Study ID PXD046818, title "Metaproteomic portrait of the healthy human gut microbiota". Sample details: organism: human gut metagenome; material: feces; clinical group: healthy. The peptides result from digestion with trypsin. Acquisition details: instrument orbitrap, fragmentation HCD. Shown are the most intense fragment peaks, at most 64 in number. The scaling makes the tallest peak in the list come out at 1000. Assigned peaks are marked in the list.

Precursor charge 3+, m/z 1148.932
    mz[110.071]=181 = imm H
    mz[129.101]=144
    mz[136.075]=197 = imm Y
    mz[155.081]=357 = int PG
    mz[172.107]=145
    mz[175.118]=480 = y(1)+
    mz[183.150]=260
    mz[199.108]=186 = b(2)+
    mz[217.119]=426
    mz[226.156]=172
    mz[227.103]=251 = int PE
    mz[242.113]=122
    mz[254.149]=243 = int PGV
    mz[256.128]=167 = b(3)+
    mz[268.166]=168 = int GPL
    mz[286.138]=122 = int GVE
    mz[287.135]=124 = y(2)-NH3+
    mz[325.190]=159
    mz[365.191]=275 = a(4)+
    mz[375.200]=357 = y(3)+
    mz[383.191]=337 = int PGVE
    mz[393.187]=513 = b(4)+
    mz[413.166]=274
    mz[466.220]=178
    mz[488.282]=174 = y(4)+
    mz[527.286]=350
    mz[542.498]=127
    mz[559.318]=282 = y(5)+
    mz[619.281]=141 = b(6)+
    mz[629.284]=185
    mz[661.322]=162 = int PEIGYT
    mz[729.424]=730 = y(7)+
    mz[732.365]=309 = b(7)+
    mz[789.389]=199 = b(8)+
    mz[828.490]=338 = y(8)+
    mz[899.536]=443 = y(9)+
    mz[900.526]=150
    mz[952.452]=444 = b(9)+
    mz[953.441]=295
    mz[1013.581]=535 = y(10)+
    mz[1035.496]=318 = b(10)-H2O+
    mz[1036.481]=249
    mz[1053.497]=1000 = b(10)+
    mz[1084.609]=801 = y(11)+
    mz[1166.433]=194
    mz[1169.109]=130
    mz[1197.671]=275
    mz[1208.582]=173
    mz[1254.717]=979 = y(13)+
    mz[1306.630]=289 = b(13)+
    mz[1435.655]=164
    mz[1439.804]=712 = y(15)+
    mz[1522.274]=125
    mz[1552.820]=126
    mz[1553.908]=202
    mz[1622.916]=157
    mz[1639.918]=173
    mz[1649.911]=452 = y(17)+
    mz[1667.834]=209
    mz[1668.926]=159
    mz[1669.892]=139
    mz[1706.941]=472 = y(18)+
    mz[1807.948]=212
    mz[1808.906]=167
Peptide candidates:
1. TPGHPEIGYTPGVETTTGPLGQGLANAVGLAIAER 0.99
Modifications: none
Theoretical neutral mass: 3443.7685 Da
Neutral mass: 3443.774 Da
Order not fixed by the main ion series: T1-P2, P5-E6, P11-V13, E14-T17, P19-L20, G21-Q22, G23-L24, G29-L30, A33-E34